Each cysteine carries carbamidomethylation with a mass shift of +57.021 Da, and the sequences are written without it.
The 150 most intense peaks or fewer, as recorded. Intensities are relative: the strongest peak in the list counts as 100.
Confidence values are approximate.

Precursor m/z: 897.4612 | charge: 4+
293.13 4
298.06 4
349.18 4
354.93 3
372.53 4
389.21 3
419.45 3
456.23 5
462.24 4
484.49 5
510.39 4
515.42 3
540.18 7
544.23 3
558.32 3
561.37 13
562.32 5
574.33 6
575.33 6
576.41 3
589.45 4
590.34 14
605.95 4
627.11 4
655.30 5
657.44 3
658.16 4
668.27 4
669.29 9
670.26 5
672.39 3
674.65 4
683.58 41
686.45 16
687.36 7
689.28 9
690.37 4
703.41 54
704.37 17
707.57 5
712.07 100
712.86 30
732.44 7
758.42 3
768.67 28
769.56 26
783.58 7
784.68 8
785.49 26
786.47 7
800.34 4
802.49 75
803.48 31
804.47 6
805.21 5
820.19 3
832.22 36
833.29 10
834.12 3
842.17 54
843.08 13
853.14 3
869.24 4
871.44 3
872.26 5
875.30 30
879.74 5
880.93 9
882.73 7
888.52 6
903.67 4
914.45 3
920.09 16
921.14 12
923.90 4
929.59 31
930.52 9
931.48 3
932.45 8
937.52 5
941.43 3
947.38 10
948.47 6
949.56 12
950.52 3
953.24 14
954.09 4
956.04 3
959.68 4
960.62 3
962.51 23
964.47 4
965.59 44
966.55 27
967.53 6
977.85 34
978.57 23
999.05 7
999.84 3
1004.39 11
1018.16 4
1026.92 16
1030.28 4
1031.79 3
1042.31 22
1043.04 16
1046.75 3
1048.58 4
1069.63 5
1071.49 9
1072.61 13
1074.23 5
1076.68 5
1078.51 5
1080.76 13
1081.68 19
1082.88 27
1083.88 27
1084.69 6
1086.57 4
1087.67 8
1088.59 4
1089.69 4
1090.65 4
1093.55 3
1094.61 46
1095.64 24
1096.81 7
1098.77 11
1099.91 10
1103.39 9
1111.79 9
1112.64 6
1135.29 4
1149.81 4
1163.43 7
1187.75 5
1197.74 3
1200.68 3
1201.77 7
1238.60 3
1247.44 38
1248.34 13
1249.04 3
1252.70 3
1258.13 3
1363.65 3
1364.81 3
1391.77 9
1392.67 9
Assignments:
- 1197.74: y_10
- 683.58: y_12++ +PA
- 712.07: y_13++ +G
- 768.67: y_14++ +I
- 842.17: y_15++ +F
- 920.09: y_17++ +GV
- 977.85: y_18++ +D
- 1042.31: y_19++ +E
- 1098.77: y_20++ +L
- 1247.44: y_23++ +PAE
- 832.22: y_23+++
- 929.59: y_25+++ +YE
- 962.51: y_26+++ +V
- 590.34: b_5
- 703.41: b_6 +L
- 802.49: b_7 +V
- 965.59: b_8 +Y
- 1094.61: b_9 +E
- 1391.77: b_12 +PAE
- 953.24: b_17++
- 1111.79: b_20++ +FIG
- 1081.68: y_9-NH3
- 686.45: b_6-NH3
- 785.49: y_6 or b_7-NH3
- 687.36: b_6-NH3 isotope
- 704.37: b_6 isotope
- 803.48: b_7 isotope
- 966.55: b_8 isotope
- 1095.64: b_9 isotope
Interpretation: IQNYALVYEPAELEDGVFIGPAVVLTNDHFPR - 0.99
Chemical formula: C166H248N40O49; Calculated mass: 3585.8144 Da; Precursor mass error: +0.4 ppm; Explained intensity: 52%; Cleavages seen: 14 of 31; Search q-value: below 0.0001; Species: Cutibacterium granulosum; Order not fixed by the main ion series: I1-A5, P10-E12, G16-V17, P21-A22, V23-R32

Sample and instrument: The sample originates from Cutibacterium granulosum DSM 20700. The proteins were cleaved with trypsin. The instrument in this experiment was Orbitrap Fusion Lumos; ions were fragmented by CID. Fragment masses are of low resolution, good to about 0.5 m/z.